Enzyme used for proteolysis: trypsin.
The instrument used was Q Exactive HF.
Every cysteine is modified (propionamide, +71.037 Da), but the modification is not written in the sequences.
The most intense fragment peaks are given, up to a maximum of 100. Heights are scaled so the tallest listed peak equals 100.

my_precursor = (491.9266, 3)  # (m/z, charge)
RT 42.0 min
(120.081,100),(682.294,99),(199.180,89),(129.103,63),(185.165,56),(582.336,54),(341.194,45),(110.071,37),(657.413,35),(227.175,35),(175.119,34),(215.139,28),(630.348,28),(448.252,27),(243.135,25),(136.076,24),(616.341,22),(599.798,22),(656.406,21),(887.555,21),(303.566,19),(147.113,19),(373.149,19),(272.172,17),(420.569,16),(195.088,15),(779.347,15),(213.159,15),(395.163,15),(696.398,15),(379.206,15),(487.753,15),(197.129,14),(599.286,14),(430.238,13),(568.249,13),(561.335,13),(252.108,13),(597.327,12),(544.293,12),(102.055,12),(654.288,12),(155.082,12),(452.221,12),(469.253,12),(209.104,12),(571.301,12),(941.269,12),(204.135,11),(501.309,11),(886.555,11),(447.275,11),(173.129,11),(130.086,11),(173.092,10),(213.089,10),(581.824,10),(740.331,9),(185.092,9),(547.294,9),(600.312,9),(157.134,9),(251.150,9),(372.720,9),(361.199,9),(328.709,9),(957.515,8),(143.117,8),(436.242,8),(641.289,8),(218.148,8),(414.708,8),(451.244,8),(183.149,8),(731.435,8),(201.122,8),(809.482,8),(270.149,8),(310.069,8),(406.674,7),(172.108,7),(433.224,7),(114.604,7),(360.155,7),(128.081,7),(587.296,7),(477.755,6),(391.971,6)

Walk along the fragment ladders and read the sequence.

The precursor's neutral mass is 1472.758 Da, given m/z 491.9266 and charge 3+.

y series, C-terminal end first, starting from the mass of water plus a proton (19.018):
y1 147.113: +128.095 = K
y2 204.135: +57.022 = G
y3 341.194: +137.059 = H
y4 469.253: +128.059 = Q
y5 582.336: +113.083 = L/I
Whole peptide (MH+) minus the last y ion: 891.43 = an open gap

b fragments, read from the N-terminus, starting with one proton (1.007):
b2 213.089: +212.082 = a gap that fits D + P (order open)
b3 360.155: +147.066 = F
b5 568.249: +208.094 = a gap that fits A + H (order open)
b6 682.294: +114.045 = N
b7 779.347: +97.053 = P

Between the cleavages of b 779.347 and y 582.336, by the precursor mass: 113.09 = L/I

Partial sequence: <212.082>F<208.094>NPLLQHGK. L stands for leucine or isoleucine, which have the same mass.

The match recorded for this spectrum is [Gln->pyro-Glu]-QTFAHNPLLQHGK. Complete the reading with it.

212.082: [Gln->pyro-Glu]-QT, 212.080 by calculation
208.094: AH, 208.096 by calculation
Calculated mass 1472.752 Da; observed 1472.758 Da.

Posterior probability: 99%
Ions assigned: 120.081: immonium F; 682.294: b6; 129.103: y1-H2O; 582.336: y5; 341.194: y3; 110.071: immonium H; 147.113: y1; 779.347: b7; 568.249: b5; 452.221: y4-NH3; 469.253: y4; 204.135: y2; 130.086: y1-NH3; 213.089: b2; 185.092: a2; 451.244: y4-H2O; 360.155: b3